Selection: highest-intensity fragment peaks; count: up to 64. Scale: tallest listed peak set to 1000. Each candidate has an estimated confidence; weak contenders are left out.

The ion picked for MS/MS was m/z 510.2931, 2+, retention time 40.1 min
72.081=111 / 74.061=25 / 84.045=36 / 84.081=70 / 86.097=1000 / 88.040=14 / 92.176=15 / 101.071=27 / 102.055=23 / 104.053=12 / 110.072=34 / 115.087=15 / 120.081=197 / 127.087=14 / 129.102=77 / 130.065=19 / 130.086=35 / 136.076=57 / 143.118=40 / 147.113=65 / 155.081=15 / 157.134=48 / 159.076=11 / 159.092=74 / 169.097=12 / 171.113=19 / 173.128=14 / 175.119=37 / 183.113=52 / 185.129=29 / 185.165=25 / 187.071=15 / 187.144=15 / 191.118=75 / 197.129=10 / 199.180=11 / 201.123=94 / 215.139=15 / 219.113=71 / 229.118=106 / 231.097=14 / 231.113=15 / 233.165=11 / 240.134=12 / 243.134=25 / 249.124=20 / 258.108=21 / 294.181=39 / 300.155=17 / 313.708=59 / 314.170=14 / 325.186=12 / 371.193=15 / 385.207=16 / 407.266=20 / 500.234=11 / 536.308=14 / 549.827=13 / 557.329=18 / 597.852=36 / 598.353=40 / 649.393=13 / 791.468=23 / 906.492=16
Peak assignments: 84.045 -> imm E-H2O, 84.081 -> imm K-NH3, 86.097 -> imm L/I, 88.040 -> imm D, 102.055 -> imm E, 120.081 -> imm F, 129.102 -> y1-H2O, 130.086 -> y1-NH3, 147.113 -> y1, 157.134 -> internal-AI-CO, 159.076 -> internal-DA-CO, 185.129 -> internal-AI, 187.071 -> internal-DA, 201.123 -> a2, 215.139 -> internal-IE-CO, 229.118 -> b2, 243.134 -> internal-IE, 258.108 -> internal-DAA, 294.181 -> y2, 300.155 -> b3, 314.170 -> internal-AIE, 371.193 -> b4, 385.207 -> internal-AAIE, 407.266 -> y3, 536.308 -> y4, 649.393 -> y5, 791.468 -> y7, 906.492 -> y8
Rank 1: IDAAIELFK (confident, 99%)
Mods: none | Molecular formula: C48H78N10O14 | Calculated mass: 1018.5699 Da | Precursor mass error: +1.7 ppm | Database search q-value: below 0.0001 | Protein match: Vancomycin resistance protein SanA (sanA, B6EK09) | Protein positions: 76-84 | Organism: Aliivibrio salmonicida | Observed mass: 1018.572 Da

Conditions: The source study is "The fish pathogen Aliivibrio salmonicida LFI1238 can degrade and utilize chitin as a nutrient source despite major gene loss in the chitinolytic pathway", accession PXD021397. Taxonomy: Aliivibrio salmonicida LFI1238. Sample conditions: strain: LFI1238; medium: minimal medium with 1% beta-chitin as sole carbon source; time: mid-exponential phase. enzyme=trypsin. Tandem mass spectra were obtained on Q Exactive by means of HCD fragmentation.